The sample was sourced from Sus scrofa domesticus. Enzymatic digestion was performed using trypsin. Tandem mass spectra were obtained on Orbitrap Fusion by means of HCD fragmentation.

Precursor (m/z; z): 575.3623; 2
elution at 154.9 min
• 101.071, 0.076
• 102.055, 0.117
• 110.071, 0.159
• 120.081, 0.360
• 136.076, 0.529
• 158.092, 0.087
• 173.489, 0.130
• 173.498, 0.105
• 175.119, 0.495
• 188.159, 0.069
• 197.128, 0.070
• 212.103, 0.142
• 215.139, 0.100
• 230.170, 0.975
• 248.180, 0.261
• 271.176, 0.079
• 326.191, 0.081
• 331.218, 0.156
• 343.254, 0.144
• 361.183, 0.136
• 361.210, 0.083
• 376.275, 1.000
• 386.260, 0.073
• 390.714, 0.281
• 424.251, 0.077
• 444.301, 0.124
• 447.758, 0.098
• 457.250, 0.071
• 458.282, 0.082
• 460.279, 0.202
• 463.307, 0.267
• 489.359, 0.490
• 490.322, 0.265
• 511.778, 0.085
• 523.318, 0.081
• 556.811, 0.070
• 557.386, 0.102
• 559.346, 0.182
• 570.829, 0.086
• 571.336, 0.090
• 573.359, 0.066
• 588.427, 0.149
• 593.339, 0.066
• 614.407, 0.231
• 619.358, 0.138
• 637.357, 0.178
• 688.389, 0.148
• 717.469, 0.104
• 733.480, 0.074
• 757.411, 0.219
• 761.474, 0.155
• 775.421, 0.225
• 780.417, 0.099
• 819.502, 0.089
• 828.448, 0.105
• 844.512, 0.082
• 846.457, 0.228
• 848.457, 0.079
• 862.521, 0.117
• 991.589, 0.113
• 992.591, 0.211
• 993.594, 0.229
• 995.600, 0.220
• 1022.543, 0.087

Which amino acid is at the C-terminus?
Arginine [R].

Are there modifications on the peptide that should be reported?
Yes, list a TMT 6/10/11-plex tag on the N-terminus.

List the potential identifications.
* (tmt)-TLLGFTLR 99%

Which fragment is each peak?
| m/z | ion |
|---|---|
| 175.119 | y(1) |
| 593.339 | y(5) |
| 819.502 | y(7) |
| 331.218 | b(1) |
| 444.301 | b(2) |
| 557.386 | b(3) |
| 614.407 | b(4) |
| 761.474 | b(5) |
| 862.521 | b(6) |
| 158.092 | y(1)-NH3 |
| 271.176 | y(2)-NH3 |
| 844.512 | b(6)-H2O |
| 733.480 | a(5) |
| 120.081 | imm F |
| 230.170 | whole tag |
Apparently also in the isolation window: (tmt)-MVVESAYEVIK(tmt) (3+, m/z 576.00): y(1) 376.275, b(2) 460.279, y(2) 489.359, b(3) 559.346, y(3) 588.427, b(4) 688.389, y(4) 717.469, b(5) 775.421, b(6) 846.457